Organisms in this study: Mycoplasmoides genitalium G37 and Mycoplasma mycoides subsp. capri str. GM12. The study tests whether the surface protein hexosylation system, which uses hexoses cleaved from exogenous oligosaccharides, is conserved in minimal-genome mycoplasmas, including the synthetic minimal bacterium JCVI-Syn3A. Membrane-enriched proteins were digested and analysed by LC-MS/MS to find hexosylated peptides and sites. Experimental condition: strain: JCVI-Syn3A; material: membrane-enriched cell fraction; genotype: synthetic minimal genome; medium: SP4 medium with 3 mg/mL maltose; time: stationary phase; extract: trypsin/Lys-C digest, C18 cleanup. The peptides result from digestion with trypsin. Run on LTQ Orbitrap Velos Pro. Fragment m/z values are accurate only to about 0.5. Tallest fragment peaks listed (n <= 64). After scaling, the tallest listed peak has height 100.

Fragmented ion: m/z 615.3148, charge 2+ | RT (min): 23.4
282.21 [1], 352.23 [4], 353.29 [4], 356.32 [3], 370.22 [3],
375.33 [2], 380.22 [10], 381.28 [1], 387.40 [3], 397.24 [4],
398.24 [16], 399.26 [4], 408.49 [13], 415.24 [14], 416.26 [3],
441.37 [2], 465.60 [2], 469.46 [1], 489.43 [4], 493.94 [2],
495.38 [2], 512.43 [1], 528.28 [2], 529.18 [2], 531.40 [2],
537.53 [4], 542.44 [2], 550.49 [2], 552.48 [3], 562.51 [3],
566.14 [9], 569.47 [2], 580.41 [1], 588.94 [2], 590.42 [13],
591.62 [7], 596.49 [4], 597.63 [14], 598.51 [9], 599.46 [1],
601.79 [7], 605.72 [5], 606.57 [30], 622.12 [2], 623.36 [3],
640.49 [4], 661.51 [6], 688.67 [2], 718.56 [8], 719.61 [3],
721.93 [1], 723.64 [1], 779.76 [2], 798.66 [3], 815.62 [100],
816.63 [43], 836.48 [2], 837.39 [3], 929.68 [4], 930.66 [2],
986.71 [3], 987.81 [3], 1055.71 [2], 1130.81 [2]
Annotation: 375.33 y3, 489.43 y4, 590.42 y5, 661.51 y6, 718.56 y7, 815.62 y8, 408.49 y8^2+, 929.68 y9, 986.71 y10, 537.53 y11^2+, 566.14 y12^2+, 415.24 b5, 512.43 b6, 640.49 b8, 397.24 b5-H2O, 398.24 b5-NH3, 495.38 b6-NH3, 552.48 b7-NH3, 623.36 b8-NH3, 387.40 a5, 606.57 p-H2O^2+, 399.26 b5-NH3 13C, 416.26 b5 13C, 591.62 y5 13C, 719.61 y7 13C, 816.63 y8 13C, 930.66 y9 13C
Putative peptide: VGSGNPGATNTVR
Confidence: 99%
Theoretical neutral mass: 1228.6160 Da
Explained intensity: 73%
From protein: Glycerol-3-phosphate acyltransferase (plsY, Q6MUC0)
Neutral mass: 1228.615 Da
Cleavage: one end was not made by the enzyme
Stretches of unproven order: T11-R13